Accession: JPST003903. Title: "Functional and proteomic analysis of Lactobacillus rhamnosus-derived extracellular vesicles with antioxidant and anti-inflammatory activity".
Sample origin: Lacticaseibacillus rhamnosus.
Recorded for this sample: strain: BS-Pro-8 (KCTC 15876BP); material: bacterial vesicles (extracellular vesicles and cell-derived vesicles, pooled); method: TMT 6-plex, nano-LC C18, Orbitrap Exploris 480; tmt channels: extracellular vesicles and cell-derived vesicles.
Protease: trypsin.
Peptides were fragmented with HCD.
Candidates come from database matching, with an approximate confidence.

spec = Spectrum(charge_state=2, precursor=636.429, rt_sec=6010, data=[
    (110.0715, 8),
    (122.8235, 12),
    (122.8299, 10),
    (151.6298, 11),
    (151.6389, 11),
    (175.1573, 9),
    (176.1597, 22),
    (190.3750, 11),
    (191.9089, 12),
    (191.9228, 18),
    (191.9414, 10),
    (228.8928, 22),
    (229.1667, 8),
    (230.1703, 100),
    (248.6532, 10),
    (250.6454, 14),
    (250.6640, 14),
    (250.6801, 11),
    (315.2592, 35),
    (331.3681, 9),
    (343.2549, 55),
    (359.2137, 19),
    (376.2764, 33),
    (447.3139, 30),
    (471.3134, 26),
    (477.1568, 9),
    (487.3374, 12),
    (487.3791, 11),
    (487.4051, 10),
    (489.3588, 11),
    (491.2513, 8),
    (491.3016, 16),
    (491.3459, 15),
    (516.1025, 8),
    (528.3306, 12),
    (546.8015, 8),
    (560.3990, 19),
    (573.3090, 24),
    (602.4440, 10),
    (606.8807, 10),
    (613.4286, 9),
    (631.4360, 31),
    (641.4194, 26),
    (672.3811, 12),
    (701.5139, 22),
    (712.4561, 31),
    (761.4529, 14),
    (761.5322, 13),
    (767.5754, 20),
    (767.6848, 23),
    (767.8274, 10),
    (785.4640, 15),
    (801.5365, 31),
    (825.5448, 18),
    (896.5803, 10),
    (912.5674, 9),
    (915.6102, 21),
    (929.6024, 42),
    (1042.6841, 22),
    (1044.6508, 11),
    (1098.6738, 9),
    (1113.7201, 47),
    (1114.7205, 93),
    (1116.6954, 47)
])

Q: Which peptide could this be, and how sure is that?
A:
1) [TMT6plex]-IQGIAIAK[TMT6plex] (confident, 99%)

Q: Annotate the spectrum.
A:
230.1703	tag ion
315.2592	a1
343.2549	b1
376.2764	y1
447.3139	y2
471.3134	b2
528.3306	b3
560.3990	y3
613.4286	y4-18
631.4360	y4
641.4194	b4
712.4561	b5
801.5365	y6
825.5448	b6
896.5803	b7
912.5674	y7-17
929.6024	y7

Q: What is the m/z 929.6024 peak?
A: The ion y7 accounts for m/z 929.6024: the last 7 residues (QGIAIAK), charge 1+.